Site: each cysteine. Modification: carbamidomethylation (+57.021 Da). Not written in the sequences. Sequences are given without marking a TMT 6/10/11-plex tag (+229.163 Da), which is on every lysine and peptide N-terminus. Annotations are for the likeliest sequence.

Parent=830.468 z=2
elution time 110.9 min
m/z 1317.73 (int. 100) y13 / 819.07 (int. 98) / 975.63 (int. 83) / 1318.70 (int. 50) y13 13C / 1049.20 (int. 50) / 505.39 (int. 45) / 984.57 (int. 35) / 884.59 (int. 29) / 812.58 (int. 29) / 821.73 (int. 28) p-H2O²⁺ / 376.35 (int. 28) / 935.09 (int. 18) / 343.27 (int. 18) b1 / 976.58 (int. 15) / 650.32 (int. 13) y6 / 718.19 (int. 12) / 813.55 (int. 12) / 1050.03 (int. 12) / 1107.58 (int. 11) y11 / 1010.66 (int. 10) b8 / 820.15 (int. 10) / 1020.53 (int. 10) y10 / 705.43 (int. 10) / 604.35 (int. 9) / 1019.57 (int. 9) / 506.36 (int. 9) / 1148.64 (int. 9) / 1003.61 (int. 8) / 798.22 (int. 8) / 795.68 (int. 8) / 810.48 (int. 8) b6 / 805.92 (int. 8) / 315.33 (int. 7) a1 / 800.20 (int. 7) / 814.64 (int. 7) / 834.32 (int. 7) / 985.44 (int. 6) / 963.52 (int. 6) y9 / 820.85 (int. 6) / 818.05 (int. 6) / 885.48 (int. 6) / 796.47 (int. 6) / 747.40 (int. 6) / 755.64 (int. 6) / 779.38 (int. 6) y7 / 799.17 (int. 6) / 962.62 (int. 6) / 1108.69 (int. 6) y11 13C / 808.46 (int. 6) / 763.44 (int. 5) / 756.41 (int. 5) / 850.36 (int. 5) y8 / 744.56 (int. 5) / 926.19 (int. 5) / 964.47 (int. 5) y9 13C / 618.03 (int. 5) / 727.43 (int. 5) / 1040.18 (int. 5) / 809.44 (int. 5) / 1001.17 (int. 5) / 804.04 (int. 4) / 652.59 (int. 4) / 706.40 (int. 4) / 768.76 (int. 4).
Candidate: LPLSGLAESVGMTR
Match confidence: 0.99
Competing matches: none found
Formula: C69[13C]4H127N18[15N]O22S
Matched intensity: 29%
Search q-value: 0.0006
Organism: Homo sapiens
Precursor neutral mass: 1658.921 Da

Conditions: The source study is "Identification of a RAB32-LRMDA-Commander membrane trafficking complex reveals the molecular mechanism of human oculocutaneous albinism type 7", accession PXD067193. Species sampled: Homo sapiens. The study identifies LRMDA as a Commander (Retriever) binding protein that links Commander to RAB32, and tests its role in melanosome biogenesis and oculocutaneous albinism type 7. GFP-trap interactomes of GFP-LRMDA (wild type and point mutants) versus GFP in RPE1-hTERT cells, and of GFP-VPS26C in MNT1 melanocytes, were quantified with TMT multiplexed proteomics. Experimental condition: material: GFP-trap pulldown from cultured cells; treatment: GFP-trap pull-down; method: TMT 10plex, high-pH fractionated, SPS-MS3, Proteome Discoverer result file. Peptides were produced with trypsin as the protease. Ion dissociation was performed by CID. Low-resolution MS/MS; allow 0.5 m/z on fragment masses.